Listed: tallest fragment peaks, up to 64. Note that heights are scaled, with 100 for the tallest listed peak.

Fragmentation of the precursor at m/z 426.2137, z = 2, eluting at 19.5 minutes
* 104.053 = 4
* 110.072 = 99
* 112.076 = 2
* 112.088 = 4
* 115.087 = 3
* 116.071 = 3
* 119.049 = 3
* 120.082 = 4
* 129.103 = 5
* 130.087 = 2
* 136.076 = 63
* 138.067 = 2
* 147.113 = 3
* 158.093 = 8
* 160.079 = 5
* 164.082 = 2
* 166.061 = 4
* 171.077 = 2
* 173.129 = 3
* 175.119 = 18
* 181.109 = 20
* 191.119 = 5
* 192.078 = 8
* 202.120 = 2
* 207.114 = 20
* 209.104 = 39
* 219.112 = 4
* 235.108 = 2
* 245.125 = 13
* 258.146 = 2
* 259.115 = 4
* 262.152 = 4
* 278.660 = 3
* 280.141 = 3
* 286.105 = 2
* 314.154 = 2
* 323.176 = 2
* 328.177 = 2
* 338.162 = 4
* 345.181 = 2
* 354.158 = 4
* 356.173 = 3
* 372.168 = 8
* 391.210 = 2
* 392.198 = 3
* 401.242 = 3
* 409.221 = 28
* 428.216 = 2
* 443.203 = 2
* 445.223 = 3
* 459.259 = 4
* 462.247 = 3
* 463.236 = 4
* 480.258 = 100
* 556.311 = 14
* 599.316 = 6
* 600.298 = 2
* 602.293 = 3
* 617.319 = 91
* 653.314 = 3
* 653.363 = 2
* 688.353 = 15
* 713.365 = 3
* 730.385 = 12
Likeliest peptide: YAHAFSR [0.99]
PTMs: none | Formula: C39H54N12O10 | Monoisotopic mass: 850.4086 Da | Precursor mass error: +5.0 ppm | Cleavages seen: 6 of 6 | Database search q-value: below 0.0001 | Order taken from the database: none
Annotation: 110.07 imm H, 112.09 imm R-NH3, 120.08 imm F, 136.08 imm Y, 158.09 y1-NH3, 175.12 y1, 181.11 int(AH-CO), 191.12 int(AF-CO), 207.11 a2, 209.10 int(AH), 219.11 int(AF), 235.11 b2, 245.13 y2-NH3, 262.15 y2, 280.14 int(AHA), 354.16 b3-H2O, 356.17 int(HAF), 372.17 b3, 391.21 y3-H2O, 392.20 y3-NH3, 409.22 y3, 443.20 b4, 462.25 y4-H2O, 463.24 y4-NH3, 480.26 y4, 617.32 y5, 688.35 y6

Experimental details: Sample details: material: cell pellet. Cleavage enzyme: trypsin. The mass spectrometer used for acquisition was Q Exactive.